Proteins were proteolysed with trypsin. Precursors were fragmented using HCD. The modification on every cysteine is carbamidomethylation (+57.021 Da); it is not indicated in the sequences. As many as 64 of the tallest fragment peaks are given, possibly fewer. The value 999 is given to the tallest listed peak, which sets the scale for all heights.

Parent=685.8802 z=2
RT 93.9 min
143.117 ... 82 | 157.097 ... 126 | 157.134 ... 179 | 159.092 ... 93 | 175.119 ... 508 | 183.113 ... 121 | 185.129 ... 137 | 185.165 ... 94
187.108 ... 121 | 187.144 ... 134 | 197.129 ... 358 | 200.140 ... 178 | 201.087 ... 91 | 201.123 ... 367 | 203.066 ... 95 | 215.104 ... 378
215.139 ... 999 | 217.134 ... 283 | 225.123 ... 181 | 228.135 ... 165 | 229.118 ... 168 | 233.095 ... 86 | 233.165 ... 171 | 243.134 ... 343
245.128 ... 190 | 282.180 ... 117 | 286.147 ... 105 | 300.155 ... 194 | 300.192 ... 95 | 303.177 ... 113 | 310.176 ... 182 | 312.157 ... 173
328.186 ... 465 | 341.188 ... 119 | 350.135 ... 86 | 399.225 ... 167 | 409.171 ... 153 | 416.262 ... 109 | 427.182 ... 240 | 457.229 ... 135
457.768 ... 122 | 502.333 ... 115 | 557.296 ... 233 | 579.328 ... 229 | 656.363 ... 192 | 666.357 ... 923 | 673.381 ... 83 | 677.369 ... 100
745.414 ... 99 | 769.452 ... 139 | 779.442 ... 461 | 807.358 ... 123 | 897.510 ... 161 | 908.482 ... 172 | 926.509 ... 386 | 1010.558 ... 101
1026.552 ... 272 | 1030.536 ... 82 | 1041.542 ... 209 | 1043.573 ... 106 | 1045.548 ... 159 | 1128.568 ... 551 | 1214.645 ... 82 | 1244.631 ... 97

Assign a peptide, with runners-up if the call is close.
(ac)-ATIEQLVGRWR (confidence 0.99)

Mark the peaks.
y1 +R 175.119, y5 673.381, y7++ +QL 457.768, y8 +E 1043.573, b2 +(ac)-AT 215.104, b3 +I 328.186, b4 +E 457.229, b9 1010.558, y4-NH3 557.296, y5-NH3 656.363, y6-NH3 769.452, y7-NH3 897.510, y8-NH3 1026.552, b3-H2O 310.176, a2 187.108, a3 300.192, precursor-NH3++ 677.369, Imm-W 159.092